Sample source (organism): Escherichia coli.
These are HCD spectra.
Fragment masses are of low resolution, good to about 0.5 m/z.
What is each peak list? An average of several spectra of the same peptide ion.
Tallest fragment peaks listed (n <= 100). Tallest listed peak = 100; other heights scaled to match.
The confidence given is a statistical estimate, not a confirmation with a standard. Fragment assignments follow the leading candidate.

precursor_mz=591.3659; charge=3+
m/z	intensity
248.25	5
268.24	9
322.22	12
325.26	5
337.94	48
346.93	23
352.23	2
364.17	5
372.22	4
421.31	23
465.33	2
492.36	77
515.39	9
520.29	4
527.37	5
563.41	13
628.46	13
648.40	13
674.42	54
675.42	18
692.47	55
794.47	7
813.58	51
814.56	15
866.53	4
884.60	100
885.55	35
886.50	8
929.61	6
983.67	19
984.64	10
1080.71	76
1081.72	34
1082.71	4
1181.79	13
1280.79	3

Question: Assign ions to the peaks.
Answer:
| m/z | ion |
|---|---|
| 322.22 | b3 |
| 346.93 | b7^2 |
| 421.31 | b4 |
| 492.36 | b5 or y9^2 |
| 563.41 | a6 |
| 628.46 | y5 |
| 674.42 | b7-H2O |
| 675.42 | b7-H2O isotope |
| 692.47 | b7 |
| 813.58 | y7 |
| 814.56 | y7 isotope |
| 866.53 | y8-H2O |
| 884.60 | y8 |
| 885.55 | y8 isotope |
| 983.67 | y9 |
| 984.64 | y9 isotope |
| 1080.71 | y10 |
| 1081.72 | y10 isotope |
| 1181.79 | y11 |
| 1280.79 | y12 |

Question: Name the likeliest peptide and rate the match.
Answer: HLAVAVTPVAGQL[+6.0201]DL[+6.0201]KK
Reliability: 0.99